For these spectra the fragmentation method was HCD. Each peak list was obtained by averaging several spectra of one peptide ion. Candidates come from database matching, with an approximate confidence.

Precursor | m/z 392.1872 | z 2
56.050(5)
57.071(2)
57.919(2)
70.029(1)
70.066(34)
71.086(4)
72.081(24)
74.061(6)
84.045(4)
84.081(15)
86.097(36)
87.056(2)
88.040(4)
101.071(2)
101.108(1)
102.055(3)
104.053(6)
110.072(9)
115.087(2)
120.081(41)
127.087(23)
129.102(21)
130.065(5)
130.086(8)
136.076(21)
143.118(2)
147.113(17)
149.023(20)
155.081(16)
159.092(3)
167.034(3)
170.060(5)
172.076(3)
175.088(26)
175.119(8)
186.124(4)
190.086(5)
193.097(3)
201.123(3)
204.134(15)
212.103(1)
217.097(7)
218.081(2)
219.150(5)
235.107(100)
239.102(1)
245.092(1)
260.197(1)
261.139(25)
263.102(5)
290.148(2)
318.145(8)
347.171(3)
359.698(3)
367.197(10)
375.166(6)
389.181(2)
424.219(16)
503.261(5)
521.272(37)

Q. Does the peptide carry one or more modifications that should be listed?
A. No modification to report.

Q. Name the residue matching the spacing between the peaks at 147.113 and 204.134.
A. The spacing comes out at 57.021. That corresponds to glycine (G), residue mass 57.021.

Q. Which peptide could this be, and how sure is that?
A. {"DFPGYGK": "almost certain, 99%"}

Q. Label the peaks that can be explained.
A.
y1+: 147.113
y2+: 204.134
y3+: 367.197
y4+: 424.219
y5+: 521.272
y5++: 261.139
b2+: 263.102
y1-H2O+: 129.102
y1-NH3+: 130.086
y2-H2O+: 186.124
b2-H2O+: 245.092
a1+: 88.040
a2+: 235.107
PG-CO internal: 127.087
PG internal: 155.081
PGY internal: 318.145
PGYG internal: 375.166
immonium P: 70.066
immonium K-NH3: 84.081
immonium K: 101.108
immonium F: 120.081
immonium Y: 136.076

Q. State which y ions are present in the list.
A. y1, y2, y3, y4 and y5.

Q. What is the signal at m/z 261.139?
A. Peak at m/z 261.139, assigned y5++: the last 5 residues (PGYGK), charge 2+.